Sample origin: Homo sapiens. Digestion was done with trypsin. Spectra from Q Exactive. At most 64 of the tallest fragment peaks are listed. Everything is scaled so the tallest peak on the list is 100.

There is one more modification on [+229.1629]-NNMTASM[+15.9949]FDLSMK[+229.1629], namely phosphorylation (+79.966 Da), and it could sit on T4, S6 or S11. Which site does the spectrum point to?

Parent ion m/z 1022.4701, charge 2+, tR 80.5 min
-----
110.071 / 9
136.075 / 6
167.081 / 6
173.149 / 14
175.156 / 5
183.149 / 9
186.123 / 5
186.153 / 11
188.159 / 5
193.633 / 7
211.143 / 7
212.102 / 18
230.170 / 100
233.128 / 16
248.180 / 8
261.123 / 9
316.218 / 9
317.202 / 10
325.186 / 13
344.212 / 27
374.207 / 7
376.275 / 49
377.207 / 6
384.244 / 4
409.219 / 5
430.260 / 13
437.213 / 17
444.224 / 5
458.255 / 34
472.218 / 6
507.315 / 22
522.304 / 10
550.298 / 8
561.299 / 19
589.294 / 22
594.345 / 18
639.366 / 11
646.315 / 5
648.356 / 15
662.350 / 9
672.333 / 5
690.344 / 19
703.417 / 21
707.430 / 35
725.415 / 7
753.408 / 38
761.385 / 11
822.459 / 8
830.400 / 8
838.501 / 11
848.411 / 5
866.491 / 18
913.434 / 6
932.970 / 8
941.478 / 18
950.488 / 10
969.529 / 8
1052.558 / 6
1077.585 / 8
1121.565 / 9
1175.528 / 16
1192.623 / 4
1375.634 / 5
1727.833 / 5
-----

It sits on S6: [+229.1629]-NNMTAS[+79.9663]M[+15.9949]FDLSMK[+229.1629]. Judged by b4 at 690.344 and b5 at 761.385, the fit is to S6 and not to T4. The observation of y3 at 594.345, y4 at 707.430 and y5 at 822.459 is consistent with S6 and inconsistent with S11.

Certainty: very strong
Matched peaks: 230.17 -> cleaved tag, 376.28 -> y1, 707.43 -> y4, 458.26 -> b2, 344.21 -> b1, 507.32 -> y2, 589.29 -> b3, 690.34 -> b4, 561.30 -> a3, 594.35 -> y3, 430.26 -> a2, 761.39 -> b5, 662.35 -> a4, 316.22 -> a1, 822.46 -> y5, 830.40 -> b6-H3PO4, 969.53 -> y6, 1052.56 -> y7-CH4SO, 672.33 -> b4-H2O